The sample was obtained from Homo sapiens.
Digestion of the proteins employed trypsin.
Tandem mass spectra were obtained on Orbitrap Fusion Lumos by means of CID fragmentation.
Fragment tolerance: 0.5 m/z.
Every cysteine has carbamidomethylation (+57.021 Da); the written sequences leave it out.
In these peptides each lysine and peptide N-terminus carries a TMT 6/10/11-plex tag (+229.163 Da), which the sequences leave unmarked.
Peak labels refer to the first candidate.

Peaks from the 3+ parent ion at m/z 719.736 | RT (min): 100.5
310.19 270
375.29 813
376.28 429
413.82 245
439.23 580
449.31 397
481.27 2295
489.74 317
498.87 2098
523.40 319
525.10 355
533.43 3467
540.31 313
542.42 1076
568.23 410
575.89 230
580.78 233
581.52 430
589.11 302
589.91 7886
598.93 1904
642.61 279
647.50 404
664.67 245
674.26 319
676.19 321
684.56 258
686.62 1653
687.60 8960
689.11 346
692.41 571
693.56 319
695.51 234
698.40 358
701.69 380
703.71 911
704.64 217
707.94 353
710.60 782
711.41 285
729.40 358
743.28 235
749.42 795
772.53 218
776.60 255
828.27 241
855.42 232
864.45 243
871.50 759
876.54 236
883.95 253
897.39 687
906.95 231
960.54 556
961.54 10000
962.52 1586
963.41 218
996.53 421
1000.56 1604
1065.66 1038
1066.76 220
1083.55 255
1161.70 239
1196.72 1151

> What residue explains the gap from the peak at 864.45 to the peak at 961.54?
A residue mass of 97.05, that of proline (P), matches the observed gap of 97.09.

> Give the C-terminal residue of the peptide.
Lysine, written K.

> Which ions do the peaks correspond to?
  523.40 y2
  749.42 y4
  375.29 y4 2+
  864.45 y5
  961.54 y6
  481.27 y6 2+
  1161.70 y8
  729.40 b5
  897.39 b7
  996.53 b8
  498.87 b8 2+
  1083.55 b9
  542.42 b9 2+
  1196.72 b10
  598.93 b10 2+
  647.50 b11 2+
  1065.66 b9-H2O
  533.43 b9-H2O 2+
  589.91 b10-H2O 2+
  962.52 y6 13C
  1066.76 b9-H2O 13C

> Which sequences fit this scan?
GLQNSPAVSLPDPEFK
Chance of being right: 99%
Close rivals: -

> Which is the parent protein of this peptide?
Microtubule-associated serine/threonine-protein kinase 4 (MAST4, O15021), residues 1882 to 1897.

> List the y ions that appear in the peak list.
y2, y4, y5, y6 and y8.

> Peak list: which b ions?
b5, b7, b8, b9, b10 and b11.